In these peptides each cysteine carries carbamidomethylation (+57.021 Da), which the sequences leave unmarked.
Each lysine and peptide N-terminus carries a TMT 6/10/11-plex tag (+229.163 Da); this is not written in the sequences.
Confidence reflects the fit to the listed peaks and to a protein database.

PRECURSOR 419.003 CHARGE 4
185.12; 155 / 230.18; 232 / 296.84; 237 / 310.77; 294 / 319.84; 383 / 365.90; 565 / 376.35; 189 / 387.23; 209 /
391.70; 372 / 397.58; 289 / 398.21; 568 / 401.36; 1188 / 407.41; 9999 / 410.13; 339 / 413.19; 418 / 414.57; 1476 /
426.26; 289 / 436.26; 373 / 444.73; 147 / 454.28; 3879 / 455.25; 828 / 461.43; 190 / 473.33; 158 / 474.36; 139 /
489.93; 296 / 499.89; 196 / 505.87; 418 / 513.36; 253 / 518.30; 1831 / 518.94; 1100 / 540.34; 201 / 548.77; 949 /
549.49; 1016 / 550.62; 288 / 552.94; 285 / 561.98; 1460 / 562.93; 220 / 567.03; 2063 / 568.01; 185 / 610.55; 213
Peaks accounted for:
- 407.41: y8^3+
- 454.28: b2
- 518.30: y6^2+
- 414.57: prec-18^4+
- 561.98: y7^2+
- 455.25: b2 M+1
- 436.26: b2-18
- 489.93: y5^2+
- 426.26: a2
- 610.55: y8^2+
Top candidate: SHPSGGSTKK
Chance of being right: 0.98
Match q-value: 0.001
Measured neutral mass: 1671.983 Da
Order not fixed by the main ion series: S1-H2, G6-K10

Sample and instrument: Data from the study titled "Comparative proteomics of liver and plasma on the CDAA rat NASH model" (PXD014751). Biological source: Rattus norvegicus. Sample conditions: strain: Han Wistar (RjHan:WI); time: 12 weeks on diet; diet: CDAA and CSAA animals mixed in one TMT plex. Cleaved with trypsin. Acquisition: CID on Orbitrap Fusion Lumos. Fragment m/z values are accurate only to about 0.5.